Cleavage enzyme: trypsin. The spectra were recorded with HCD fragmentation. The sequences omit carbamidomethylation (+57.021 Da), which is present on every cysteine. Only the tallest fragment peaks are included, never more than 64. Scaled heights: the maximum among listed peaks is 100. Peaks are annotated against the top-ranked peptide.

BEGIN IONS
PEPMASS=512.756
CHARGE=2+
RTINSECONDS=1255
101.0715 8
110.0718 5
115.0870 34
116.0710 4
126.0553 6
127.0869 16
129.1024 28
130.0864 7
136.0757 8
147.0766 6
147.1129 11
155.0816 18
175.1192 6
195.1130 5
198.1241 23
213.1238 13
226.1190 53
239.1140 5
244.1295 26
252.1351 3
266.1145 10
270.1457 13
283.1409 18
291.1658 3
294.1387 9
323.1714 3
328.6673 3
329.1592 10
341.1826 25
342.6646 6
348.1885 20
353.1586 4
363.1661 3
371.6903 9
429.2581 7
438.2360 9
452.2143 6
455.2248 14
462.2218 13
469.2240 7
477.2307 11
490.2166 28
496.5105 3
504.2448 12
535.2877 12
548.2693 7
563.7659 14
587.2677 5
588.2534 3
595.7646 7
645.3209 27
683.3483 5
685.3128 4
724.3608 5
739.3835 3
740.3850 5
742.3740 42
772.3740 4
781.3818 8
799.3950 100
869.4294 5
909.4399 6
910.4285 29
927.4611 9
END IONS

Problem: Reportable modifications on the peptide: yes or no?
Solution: Yes; deamidation on Q7.

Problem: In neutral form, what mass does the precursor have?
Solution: 1023.497 Da [(m/z − 1.00728) × 2].

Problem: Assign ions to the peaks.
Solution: 147.11 [y1], 291.17 [y3], 348.19 [y4], 477.23 [y5], 548.27 [y6], 645.32 [y7], 742.37 [y8], 371.69 [y8++], 799.40 [y9], 927.46 [y10], 226.12 [b2], 283.14 [b3], 129.10 [y1-H2O], 130.09 [y1-NH3], 724.36 [y8-H2O], 781.38 [y9-H2O], 909.44 [y10-H2O], 910.43 [y10-NH3], 455.22 [y10-H2O++], 266.11 [b3-NH3], 363.17 [b4-NH3], 198.12 [a2], 504.24 [prec-NH3++], 127.09 [GP-CO internal], 155.08 [GP internal], 195.11 [PP internal], 252.14 [GPP internal], 323.17 [GPPA internal], 452.21 [PPAQ(+0.98)G internal], 101.07 [imm. Q]

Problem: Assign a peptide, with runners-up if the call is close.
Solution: PQGPPAQ(+0.98)GGSK
ID confidence: firm, 99%

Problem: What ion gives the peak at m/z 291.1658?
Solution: The identity of the m/z 291.1658 peak is y3: the last 3 residues (GSK), charge 1+.